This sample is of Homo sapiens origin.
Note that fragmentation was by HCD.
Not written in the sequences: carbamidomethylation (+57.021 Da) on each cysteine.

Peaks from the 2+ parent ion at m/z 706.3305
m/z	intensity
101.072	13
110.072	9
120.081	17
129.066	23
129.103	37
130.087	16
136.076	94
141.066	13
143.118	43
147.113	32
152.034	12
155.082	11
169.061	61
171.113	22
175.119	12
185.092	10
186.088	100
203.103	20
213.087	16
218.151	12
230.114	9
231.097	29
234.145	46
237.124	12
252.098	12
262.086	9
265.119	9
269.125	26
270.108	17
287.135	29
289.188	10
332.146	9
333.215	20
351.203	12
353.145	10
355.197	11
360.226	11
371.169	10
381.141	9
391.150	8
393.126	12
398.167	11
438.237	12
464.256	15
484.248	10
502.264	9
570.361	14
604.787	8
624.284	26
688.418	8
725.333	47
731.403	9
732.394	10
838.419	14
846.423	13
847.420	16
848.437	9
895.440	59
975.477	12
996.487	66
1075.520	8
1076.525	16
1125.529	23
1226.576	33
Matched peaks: {"b(2)": 186.088, "y(9)": 996.487, "b(2)-NH3": 169.061, "y(8)": 895.440, "y(6)": 725.333, "y(2)": 234.145, "internal-GL-CO": 143.118, "y(1)-H2O": 129.103, "y(11)": 1226.576, "y(1)": 147.113, "b(3)": 287.135, "internal-TE": 231.097, "y(5)": 624.284, "b(3)-H2O": 269.125, "y(10)": 1125.529, "internal-GL": 171.113, "internal-TE-CO": 203.103, "y(3)": 333.215, "b(3)-NH3": 270.108, "internal-TE-H2O": 213.087, "y(1)-NH3": 130.087, "y(4)": 464.256, "y(7)": 838.419, "imm(Q)": 101.072, "internal-TCM": 393.126, "b(4)-H2O": 398.167, "internal-TC": 262.086, "internal-TET": 332.146, "internal-QT": 230.114, "y(11)-H2O++": 604.787, "internal-CMV": 391.150}
Plausible peptides:
  GQTETGLTCMVSK	firm
Formula: C56H98N16O22S2; Calculated mass: 1410.6483 Da; Error: -1.3 ppm; Order not fixed by the main ion series: G1-Q2